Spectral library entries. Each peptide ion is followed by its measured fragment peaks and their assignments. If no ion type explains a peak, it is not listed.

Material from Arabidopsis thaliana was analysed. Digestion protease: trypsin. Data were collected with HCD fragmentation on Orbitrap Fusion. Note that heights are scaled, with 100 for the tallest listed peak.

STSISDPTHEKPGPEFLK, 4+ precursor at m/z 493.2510
[110.071:16] (immonium H)
[120.080:19] (immonium F)
[129.102:23] (y1-H2O)
[130.086:9] (y1-NH3)
[147.113:23] (y1)
[161.092:56] (a2)
[171.076:28] (b2-H2O)
[189.087:41] (b2)
[258.108:13] (b3-H2O)
[260.197:10] (y2)
[394.223:10] (y7++)
[460.582:32] (y12+++)
[465.211:12] (int PTHE)
[591.323:38] (y10++)
[593.307:16] (int PTHEK)
[641.845:22] (y11++)
[681.361:11] (y12-H2O++)
[747.883:23] (y13++)
[782.393:10] (y14-H2O++)
[787.436:65] (y7)
[791.400:74] (y14++)
[791.903:100] (y14++ isotope)
[915.529:18] (y8)
[1044.570:15] (y9)
Chance of being right: 99%